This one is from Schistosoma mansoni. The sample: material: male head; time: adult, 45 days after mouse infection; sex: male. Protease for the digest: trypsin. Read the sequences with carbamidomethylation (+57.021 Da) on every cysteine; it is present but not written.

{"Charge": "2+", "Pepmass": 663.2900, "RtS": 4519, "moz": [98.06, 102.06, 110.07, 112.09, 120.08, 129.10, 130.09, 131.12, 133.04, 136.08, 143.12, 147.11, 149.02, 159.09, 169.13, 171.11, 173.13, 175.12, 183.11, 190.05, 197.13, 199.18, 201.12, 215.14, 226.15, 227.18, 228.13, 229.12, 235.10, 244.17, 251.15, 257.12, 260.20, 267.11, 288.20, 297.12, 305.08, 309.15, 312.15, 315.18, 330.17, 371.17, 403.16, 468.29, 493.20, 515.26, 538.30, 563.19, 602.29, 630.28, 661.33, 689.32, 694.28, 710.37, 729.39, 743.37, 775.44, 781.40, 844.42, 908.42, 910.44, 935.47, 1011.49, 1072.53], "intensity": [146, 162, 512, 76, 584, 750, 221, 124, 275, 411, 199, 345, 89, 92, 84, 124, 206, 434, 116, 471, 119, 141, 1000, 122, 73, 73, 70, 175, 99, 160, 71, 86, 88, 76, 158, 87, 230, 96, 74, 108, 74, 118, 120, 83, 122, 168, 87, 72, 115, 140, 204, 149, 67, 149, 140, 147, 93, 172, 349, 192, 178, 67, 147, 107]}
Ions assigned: b1+ = 190.05, y1+ = 175.12, y7-CH4SO+ = 844.42, b2+ = 305.08, y7+ = 908.42, y4-CH4SO+ = 515.26, imm E = 102.06, y6-CH4SO+ = 743.37, y5-CH4SO+ = 630.28, y9-CH4SO+ = 1072.53, imm R-NH3 = 112.09, y5+ = 694.28
Best hit: (ac)-M(ox)DITLDQM(ox)ER
Estimated probability: 90%
Modifications: acetylation on the N-terminus, oxidation on M1 and oxidation on M8; Calculated mass: 1324.5639 Da; Precursor mass error: +1.2 ppm; Intensity explained: 22%; Cleavages seen: 5 of 9; Neutral mass: 1324.565 Da; Order not fixed by the main ion series: T4-L5, D6-E9